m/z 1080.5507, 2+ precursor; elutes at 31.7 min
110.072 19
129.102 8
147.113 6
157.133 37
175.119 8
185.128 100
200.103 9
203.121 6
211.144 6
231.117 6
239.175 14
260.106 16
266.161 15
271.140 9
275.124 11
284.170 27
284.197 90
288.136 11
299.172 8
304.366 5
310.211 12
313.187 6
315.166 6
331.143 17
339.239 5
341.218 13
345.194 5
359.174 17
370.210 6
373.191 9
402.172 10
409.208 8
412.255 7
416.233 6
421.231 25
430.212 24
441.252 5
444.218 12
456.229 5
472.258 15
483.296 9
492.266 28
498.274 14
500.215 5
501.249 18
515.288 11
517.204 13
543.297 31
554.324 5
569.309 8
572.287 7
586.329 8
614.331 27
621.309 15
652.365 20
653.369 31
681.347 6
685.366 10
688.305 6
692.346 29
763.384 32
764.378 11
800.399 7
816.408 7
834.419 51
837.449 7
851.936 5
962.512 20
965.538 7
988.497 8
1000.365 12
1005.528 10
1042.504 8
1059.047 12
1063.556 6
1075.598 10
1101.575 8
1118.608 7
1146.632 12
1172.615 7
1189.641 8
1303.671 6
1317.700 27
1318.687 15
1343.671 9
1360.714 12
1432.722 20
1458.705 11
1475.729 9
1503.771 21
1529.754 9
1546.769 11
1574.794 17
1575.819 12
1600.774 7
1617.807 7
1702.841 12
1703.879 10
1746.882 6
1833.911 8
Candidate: AIVMGAAADGNALK[Carbamyl]AAAEAHHK 90%
PTMs: carbamylation on K14
Precursor mass error: -1.7 ppm
Matched intensity: 58%
Backbone bonds with an ion: 18 of 21
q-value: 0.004
Stretches of unproven order: A1-I2, M4-G5, G10-N11
Explained peaks: 110.072 imm. H, 129.102 y1-H2O, 147.113 y1, 157.133 a2, 185.128 b2, 200.103 GAA internal, 203.121 VM-CO internal, 231.117 VM internal, 260.106 MGA internal, 266.161 y2-H2O, 271.140 GAAA internal, 275.124 HH internal, 284.170 y2, 284.197 b3, 288.136 VMG internal, 299.172 NAL internal, 331.143 MGAA internal, 359.174 VMGA internal, 421.231 y3, 472.258 b5, 492.266 y4, 543.297 b6, 614.331 b7, 621.309 y5, 685.366 b8, 692.346 y6, 763.384 y7, 800.399 b9, 816.408 y8-H2O, 834.419 y8, 988.497 y20²⁺, 1005.528 y9, 1042.504 b12, 1101.575 y10-NH3, 1118.608 y10, 1172.615 y11-NH3, 1189.641 y11, 1343.671 y13-NH3, 1360.714 y13, 1458.705 y14-NH3, 1475.729 y14, 1529.754 y15-NH3, 1546.769 y15, 1600.774 y16-NH3, 1617.807 y16

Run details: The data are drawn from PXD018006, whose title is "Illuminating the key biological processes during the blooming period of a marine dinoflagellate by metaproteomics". The sample is from Prorocentrum donghaiense. Conditions of this sample: material: cells (field phytoplankton); setting: coastal sea, dinoflagellate bloom area; extract: tryptic peptides, high-pH reversed-phase fraction. Protease used: trypsin. Precursors were fragmented using HCD; instrument: Q Exactive HF.